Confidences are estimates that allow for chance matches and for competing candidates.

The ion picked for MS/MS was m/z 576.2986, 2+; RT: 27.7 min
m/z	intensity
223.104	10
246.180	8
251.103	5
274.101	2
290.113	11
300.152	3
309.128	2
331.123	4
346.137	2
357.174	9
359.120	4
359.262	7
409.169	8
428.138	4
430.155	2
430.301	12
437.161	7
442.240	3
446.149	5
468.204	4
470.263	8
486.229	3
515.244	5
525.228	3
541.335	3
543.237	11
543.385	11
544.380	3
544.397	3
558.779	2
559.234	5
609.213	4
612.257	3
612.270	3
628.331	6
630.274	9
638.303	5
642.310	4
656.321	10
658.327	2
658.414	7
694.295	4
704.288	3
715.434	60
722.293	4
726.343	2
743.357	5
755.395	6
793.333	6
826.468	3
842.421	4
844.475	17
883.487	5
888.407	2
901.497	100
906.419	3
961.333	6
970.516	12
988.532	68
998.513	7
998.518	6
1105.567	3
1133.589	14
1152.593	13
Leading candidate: YSGEGDLAIVK - 99%
Mods: none
Elemental formula: C51H82N12O18
Theoretical neutral mass: 1150.5870 Da
Error: -3.8 ppm
Protein: Glutamyl endopeptidase (sspA, P0C1U8)
Measured neutral mass: 1150.583 Da
Peaks accounted for:
223.104	10	a2
246.180	8	y2
251.103	5	b2
274.101	2	SGE internal
290.113	11	b3-18
300.152	3	DLA internal
309.128	2	?
331.123	4	SGEG internal
346.137	2	?
357.174	9	GDLA internal
359.120	4	GEGD internal
359.262	7	y3
409.169	8	a4
428.138	4	?
430.155	2	?
430.301	12	y4
437.161	7	b4
442.240	3	?
446.149	5	?
468.204	4	?
470.263	8	?
486.229	3	?
515.244	5	?
525.228	3	?
541.335	3	?
543.237	11	?
543.385	11	y5
544.380	3	?
544.397	3	?
558.779	2	?
559.234	5	?
609.213	4	b6
612.257	3	?
612.270	3	?
628.331	6	?
630.274	9	?
638.303	5	?
642.310	4	?
656.321	10	?
658.327	2	?
658.414	7	y6
694.295	4	?
704.288	3	b7-18
715.434	60	y7
722.293	4	b7
726.343	2	?
743.357	5	?
755.395	6	?
793.333	6	b8
826.468	3	y8-18
842.421	4	?
844.475	17	y8
883.487	5	y9-18
888.407	2	b9-18
901.497	100	y9
906.419	3	b9
961.333	6	?
970.516	12	y10-18
988.532	68	y10
998.513	7	?
998.518	6	?
1105.567	3	?
1133.589	14	?
1152.593	13	?

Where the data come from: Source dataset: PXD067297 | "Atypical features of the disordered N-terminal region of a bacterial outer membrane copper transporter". Sample species: Caulobacter vibrioides NA1000. Sample details: strain: NA1000; medium: PYE. The protease here was trypsin. Mass spectrometer used: timsTOF Pro.